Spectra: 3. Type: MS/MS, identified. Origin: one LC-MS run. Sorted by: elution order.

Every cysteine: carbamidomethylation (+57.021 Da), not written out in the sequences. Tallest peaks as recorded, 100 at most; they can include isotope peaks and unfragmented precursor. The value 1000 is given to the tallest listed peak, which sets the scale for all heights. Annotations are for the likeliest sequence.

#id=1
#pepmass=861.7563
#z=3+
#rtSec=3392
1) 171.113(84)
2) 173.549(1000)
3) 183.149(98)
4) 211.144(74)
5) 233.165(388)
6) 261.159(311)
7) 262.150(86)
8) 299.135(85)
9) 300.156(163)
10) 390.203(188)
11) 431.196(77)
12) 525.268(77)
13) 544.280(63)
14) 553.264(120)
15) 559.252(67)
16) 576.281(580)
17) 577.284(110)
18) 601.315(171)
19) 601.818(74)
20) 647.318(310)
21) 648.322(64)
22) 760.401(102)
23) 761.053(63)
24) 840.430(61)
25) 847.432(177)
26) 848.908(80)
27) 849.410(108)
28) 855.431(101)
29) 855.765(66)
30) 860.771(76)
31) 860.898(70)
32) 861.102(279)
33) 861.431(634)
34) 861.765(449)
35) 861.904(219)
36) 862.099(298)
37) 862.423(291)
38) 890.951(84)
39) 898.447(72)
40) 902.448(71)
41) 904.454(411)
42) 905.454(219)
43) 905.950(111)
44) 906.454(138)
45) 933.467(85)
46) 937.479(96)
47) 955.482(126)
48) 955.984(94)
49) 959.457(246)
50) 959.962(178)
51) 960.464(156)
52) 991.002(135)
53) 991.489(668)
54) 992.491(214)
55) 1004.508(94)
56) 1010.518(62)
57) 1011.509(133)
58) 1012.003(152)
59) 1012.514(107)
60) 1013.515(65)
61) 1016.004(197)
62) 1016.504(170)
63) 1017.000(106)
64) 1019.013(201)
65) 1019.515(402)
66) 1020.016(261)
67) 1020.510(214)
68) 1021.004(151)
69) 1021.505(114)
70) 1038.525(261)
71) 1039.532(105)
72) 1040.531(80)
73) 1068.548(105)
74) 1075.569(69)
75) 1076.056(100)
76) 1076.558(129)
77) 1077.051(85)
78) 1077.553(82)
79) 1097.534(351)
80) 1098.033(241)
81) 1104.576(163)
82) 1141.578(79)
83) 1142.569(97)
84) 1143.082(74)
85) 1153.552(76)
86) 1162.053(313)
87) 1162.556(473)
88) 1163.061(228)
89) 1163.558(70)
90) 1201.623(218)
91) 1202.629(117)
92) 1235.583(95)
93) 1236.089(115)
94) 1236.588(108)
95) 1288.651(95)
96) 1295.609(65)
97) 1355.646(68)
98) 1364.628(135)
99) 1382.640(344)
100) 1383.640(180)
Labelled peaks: internal PL-CO at 183.149; internal PL at 211.144; a2 at 233.165; b2 at 261.159; internal PSN at 299.135; b3 at 390.203; a4 at 525.268; y11-NH3²⁺ at 544.280; b4 at 553.264; y5-NH3 at 559.252; y5 at 576.281; y5 iso1 at 577.284; y12²⁺ at 601.315; y12²⁺ iso1 at 601.818; y6 at 647.318; y6 iso1 at 648.322; y7 at 760.401; y8 at 847.432; y9 at 904.454; y9 iso1 at 905.454; y9 iso2 at 906.454; b7 at 937.479; y18²⁺ at 959.457; y18²⁺ iso1 at 959.962; y18²⁺ iso2 at 960.464; y10 at 991.489; y10 iso1 at 992.491; y19²⁺ at 1016.004; y19²⁺ iso1 at 1016.504; y19²⁺ iso2 at 1017.000; b8 at 1038.525; b8 iso1 at 1039.532; b8 iso2 at 1040.531; y20²⁺ at 1097.534; y20²⁺ iso1 at 1098.033; y11 at 1104.576; y21²⁺ at 1162.053; y21²⁺ iso1 at 1162.556; y21²⁺ iso2 at 1163.061; y21²⁺ iso3 at 1163.558; y12 at 1201.623; y12 iso1 at 1202.629; y22²⁺ at 1235.583; y22²⁺ iso1 at 1236.089; y22²⁺ iso2 at 1236.588; y13 at 1288.651; b10 at 1295.609; b11-H2O at 1364.628; b11 at 1382.640; b11 iso1 at 1383.640
Candidate peptides:
1) IFEYLDRTPCSPLSGSLAPSNMK	99%
Stretches of unproven order: D6-R7, P9-C10, P19-K23

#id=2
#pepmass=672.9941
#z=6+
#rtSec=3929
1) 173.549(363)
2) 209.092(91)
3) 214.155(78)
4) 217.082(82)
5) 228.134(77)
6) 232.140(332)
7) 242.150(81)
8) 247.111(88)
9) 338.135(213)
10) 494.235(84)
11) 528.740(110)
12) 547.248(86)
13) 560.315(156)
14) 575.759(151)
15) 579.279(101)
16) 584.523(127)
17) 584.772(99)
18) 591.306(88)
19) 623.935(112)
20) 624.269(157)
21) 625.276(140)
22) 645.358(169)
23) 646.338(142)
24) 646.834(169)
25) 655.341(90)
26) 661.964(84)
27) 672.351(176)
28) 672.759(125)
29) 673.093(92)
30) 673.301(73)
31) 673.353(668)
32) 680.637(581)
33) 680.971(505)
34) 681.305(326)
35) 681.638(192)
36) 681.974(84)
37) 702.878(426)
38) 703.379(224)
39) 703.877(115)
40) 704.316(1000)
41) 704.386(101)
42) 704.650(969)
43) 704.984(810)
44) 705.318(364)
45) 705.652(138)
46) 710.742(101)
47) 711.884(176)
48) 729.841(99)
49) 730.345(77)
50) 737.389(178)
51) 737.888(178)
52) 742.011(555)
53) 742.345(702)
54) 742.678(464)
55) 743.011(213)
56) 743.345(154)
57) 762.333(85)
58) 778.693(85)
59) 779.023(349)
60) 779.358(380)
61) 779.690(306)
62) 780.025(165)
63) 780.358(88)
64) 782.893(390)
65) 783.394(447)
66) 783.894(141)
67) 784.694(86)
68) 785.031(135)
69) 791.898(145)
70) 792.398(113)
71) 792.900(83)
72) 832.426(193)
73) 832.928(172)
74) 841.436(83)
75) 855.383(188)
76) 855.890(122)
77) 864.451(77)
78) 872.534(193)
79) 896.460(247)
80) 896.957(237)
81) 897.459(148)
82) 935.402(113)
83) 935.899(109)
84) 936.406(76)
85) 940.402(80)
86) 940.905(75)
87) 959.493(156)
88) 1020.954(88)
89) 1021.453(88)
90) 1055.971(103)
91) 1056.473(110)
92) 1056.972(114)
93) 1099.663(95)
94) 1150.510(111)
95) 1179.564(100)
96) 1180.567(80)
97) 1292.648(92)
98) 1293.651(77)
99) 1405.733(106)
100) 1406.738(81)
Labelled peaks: b2-NH3 at 209.092; internal LQ-CO at 214.155; internal SE at 217.082; internal VQ at 228.134; y2 at 232.140; internal LQ at 242.150; b3-NH3 at 338.135; y4 at 494.235; y9²⁺ at 547.248; y10²⁺ at 575.759; b5-NH3 at 579.279; y16³⁺ at 623.935; y16³⁺ iso1 at 624.269; b11-H2O²⁺ at 646.338; b11-NH3²⁺ at 646.834; b11²⁺ at 655.341; y18³⁺ at 680.637; y18³⁺ iso1 at 680.971; y18³⁺ iso2 at 681.305; y18³⁺ iso3 at 681.638; b12-H2O²⁺ at 702.878; b12-H2O²⁺ iso1 at 703.379; b12-H2O²⁺ iso2 at 703.877; y19³⁺ at 704.316; b12-H2O²⁺ iso3 at 704.386; y19³⁺ iso1 at 704.650; y19³⁺ iso2 at 704.984; y19³⁺ iso3 at 705.318; b12²⁺ at 711.884; y20³⁺ at 742.011; y20³⁺ iso1 at 742.345; y20³⁺ iso2 at 742.678; y20³⁺ iso3 at 743.011; y6 at 762.333; b13-H2O²⁺ at 782.893; b13-H2O²⁺ iso1 at 783.394; b13-H2O²⁺ iso2 at 783.894; y21³⁺ at 784.694; y21³⁺ iso1 at 785.031; b13²⁺ at 791.898; b13²⁺ iso1 at 792.398; b13²⁺ iso2 at 792.900; b14-H2O²⁺ at 832.426; b14-H2O²⁺ iso1 at 832.928; b14²⁺ at 841.436; y15²⁺ at 855.383; y15²⁺ iso1 at 855.890; b15-H2O²⁺ at 896.460; b15-H2O²⁺ iso1 at 896.957; b15-H2O²⁺ iso2 at 897.459; y16²⁺ at 935.402; y16²⁺ iso1 at 935.899; y16²⁺ iso2 at 936.406; y19²⁺ at 1055.971; y19²⁺ iso1 at 1056.473; y19²⁺ iso2 at 1056.972; y10 at 1150.510; b10-NH3 at 1179.564; b10-NH3 iso1 at 1180.567; b11-NH3 at 1292.648; b11-NH3 iso1 at 1293.651; b12-NH3 at 1405.733; b12-NH3 iso1 at 1406.738
Candidate peptides:
1) QPELQISERDILCVQIAGLCHDLGHGPFSHMFDGR	99%
Stretches of unproven order: Q1-I11, G18-L19, H21-H25, P27-S29, H30-M31, F32-D33, G34-R35

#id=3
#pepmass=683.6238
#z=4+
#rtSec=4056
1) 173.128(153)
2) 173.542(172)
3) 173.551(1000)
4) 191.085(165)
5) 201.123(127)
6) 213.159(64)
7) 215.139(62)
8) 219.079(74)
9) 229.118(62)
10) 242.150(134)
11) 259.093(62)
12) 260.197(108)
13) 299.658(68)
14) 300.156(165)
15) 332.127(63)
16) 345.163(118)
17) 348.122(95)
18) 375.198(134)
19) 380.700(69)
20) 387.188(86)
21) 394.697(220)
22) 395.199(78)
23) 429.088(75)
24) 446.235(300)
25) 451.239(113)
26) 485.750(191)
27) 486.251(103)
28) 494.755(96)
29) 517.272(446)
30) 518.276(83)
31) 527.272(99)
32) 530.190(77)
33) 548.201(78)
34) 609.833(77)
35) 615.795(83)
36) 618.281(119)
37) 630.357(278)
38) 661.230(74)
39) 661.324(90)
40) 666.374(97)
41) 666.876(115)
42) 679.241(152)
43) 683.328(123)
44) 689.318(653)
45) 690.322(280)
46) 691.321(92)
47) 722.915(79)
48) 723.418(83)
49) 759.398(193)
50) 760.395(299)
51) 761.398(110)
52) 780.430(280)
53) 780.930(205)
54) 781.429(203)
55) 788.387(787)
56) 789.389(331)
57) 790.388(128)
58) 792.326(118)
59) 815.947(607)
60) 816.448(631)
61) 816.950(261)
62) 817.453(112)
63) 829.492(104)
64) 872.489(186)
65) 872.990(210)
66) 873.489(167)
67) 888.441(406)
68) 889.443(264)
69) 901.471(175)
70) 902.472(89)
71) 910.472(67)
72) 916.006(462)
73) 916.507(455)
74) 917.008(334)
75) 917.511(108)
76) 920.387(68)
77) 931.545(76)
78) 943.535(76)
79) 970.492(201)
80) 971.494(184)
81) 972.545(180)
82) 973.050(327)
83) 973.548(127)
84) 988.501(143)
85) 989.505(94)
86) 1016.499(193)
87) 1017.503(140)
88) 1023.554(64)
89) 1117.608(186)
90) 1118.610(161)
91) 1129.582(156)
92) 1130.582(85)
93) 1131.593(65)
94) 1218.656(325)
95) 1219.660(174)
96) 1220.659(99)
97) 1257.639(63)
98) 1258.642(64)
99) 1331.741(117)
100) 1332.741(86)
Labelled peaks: internal LS-CO at 173.128; internal LS at 201.123; internal VL at 213.159; internal LT at 215.139; internal DL at 229.118; y2 at 260.197; internal IAD at 300.156; b6²⁺ at 345.163; internal SIAD at 387.188; b7²⁺ at 394.697; b7²⁺ iso1 at 395.199; b8²⁺ at 451.239; b9-H2O²⁺ at 485.750; b9-H2O²⁺ iso1 at 486.251; b9²⁺ at 494.755; y11²⁺ at 609.833; b5 at 618.281; a6 at 661.324; y12²⁺ at 666.374; y12²⁺ iso1 at 666.876; b6 at 689.318; b6 iso1 at 690.322; b6 iso2 at 691.321; y13²⁺ at 722.915; y13²⁺ iso1 at 723.418; a7 at 760.395; a7 iso1 at 761.398; y14²⁺ at 780.430; y14²⁺ iso1 at 780.930; y14²⁺ iso2 at 781.429; b7 at 788.387; b7 iso1 at 789.389; b7 iso2 at 790.388; y15²⁺ at 815.947; y15²⁺ iso1 at 816.448; y15²⁺ iso2 at 816.950; y15²⁺ iso3 at 817.453; y16²⁺ at 872.489; y16²⁺ iso1 at 872.990; y16²⁺ iso2 at 873.489; b8 at 901.471; b8 iso1 at 902.472; y17²⁺ at 916.006; y17²⁺ iso1 at 916.507; y17²⁺ iso2 at 917.008; y17²⁺ iso3 at 917.511; y8 at 931.545; b9-H2O at 970.492; b9-H2O iso1 at 971.494; y18²⁺ at 972.545; y18²⁺ iso1 at 973.050; y18²⁺ iso2 at 973.548; b9 at 988.501; b9 iso1 at 989.505; y10 at 1117.608; y10 iso1 at 1118.610; y11 at 1218.656; y11 iso1 at 1219.660; y11 iso2 at 1220.659; y12 at 1331.741; y12 iso1 at 1332.741
Candidate peptides:
1) RPFGCAVLSIADLLTGETKDDLVLK	99%
Stretches of unproven order: R1-C5, G16-E17, T18-V23, L24-K25

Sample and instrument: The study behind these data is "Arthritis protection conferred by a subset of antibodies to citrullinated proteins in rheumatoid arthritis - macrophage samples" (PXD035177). This one is from Mus musculus. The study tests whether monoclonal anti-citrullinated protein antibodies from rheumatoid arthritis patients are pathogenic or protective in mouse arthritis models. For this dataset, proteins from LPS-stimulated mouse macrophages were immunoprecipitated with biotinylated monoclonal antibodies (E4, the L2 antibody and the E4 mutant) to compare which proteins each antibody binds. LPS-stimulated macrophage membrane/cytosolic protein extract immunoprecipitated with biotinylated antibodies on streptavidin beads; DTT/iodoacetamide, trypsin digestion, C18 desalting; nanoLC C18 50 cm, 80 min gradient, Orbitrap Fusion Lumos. Experimental condition: material: macrophage protein extract; treatment: LPS stimulation overnight; dose: 500 ng/ml LPS; extract: immunoprecipitation with biotinylated monoclonal antibody. Digestion: trypsin. Measured on Orbitrap Fusion Lumos (HCD).